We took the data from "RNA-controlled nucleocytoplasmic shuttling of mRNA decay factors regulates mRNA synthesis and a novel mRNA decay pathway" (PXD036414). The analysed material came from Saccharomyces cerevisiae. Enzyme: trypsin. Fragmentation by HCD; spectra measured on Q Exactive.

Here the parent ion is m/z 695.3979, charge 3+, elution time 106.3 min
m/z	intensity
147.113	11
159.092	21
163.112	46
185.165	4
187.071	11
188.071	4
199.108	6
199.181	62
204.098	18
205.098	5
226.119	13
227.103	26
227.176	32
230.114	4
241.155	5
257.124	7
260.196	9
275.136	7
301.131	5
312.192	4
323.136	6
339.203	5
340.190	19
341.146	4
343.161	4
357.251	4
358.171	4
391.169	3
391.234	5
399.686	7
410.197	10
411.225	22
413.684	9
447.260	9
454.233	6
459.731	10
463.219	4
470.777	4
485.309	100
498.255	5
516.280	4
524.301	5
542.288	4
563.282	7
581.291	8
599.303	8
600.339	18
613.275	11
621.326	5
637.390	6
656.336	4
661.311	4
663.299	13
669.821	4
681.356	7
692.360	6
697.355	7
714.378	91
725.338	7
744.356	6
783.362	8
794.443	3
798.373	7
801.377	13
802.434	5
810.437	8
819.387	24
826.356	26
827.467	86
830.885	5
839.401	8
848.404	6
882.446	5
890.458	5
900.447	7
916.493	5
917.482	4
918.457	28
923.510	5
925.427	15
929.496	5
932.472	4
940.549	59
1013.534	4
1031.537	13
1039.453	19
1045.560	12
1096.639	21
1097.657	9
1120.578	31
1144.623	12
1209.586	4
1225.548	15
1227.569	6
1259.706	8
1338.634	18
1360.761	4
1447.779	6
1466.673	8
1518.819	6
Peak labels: y4 485.309, y6 714.378, y7 827.467, a2 199.181, y8 940.549, b2 227.176, internal-PE 227.103, internal-PEIA 411.225, y10 1096.639, y5 600.339, internal-PQ 226.119, b10 1045.560, b11 1144.623, y1 147.113, y2 260.196, internal-PEIAST 599.303, y11 1259.706, y7-NH3 810.437, y6-NH3 697.355, internal-PE-CO 199.108, y13 1447.779, y14 1518.819, internal-DPQL 454.233, b6 637.390, internal-PQL 339.203, internal-PEIAS 498.255, y8-NH3 923.510, y17 2+ 929.496, internal-DPQ 341.146, internal-LND 343.161, y12 1360.761, y8 2+ 470.777
Assignment: ILPEIASTYGVLLNDPQLK
Probability: 90%
Monoisotopic mass: 2083.1565 Da | Share of listed intensity explained: 52% | Backbone bonds with an ion: 14 of 18 | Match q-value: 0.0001 | Order not fixed by the main ion series: P3-I5, P16-Q17